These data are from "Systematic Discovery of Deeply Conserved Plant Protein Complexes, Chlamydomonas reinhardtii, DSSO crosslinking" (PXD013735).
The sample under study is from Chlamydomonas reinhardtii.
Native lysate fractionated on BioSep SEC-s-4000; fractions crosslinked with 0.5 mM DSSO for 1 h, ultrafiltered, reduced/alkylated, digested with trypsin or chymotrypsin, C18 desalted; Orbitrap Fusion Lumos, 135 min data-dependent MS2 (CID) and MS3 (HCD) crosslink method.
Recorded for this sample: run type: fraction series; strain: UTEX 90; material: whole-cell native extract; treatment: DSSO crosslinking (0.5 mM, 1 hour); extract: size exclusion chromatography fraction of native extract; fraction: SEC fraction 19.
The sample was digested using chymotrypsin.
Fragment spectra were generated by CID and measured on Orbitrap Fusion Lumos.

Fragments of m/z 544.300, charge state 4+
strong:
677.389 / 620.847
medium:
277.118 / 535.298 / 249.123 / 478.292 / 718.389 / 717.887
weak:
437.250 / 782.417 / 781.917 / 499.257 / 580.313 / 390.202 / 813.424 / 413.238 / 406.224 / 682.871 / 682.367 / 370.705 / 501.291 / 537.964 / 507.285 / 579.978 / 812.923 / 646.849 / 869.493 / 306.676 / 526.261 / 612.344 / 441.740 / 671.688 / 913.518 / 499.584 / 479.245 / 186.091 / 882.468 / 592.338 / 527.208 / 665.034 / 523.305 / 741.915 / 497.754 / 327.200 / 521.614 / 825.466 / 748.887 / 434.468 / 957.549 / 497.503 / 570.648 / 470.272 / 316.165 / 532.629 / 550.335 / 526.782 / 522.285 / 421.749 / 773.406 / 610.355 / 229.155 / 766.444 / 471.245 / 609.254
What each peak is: {"y12^2 isotope": 718.39, "y12^2": 717.89, "y3": 437.25, "y13^2 isotope": 782.42, "y13^2": 781.92, "b4": 499.26, "b15^3 isotope": 580.31, "b14^2 isotope": 813.42, "b7^2": 406.22, "y11^2 isotope": 682.87, "y11^2": 682.37, "b6^2": 370.71, "b15^3": 579.98, "b14^2": 812.92, "y10^2": 646.85, "b5^2": 306.68, "b5": 612.34, "b8^2": 441.74, "b8": 882.47, "b17^3": 665.03, "y13^3": 521.61, "b13^2": 748.89, "y4": 550.34, "y13-NH3^2": 773.41}
Suggested sequence: RVNELQAADRTLEQIVRY (90%)
Modifications: none
Bonds covered: 9 of 17
Protein's organism: Chlamydomonas reinhardtii
Observed mass: 2173.171 Da
Order not fixed by the main ion series: R1-E4, D9-E13, V16-R17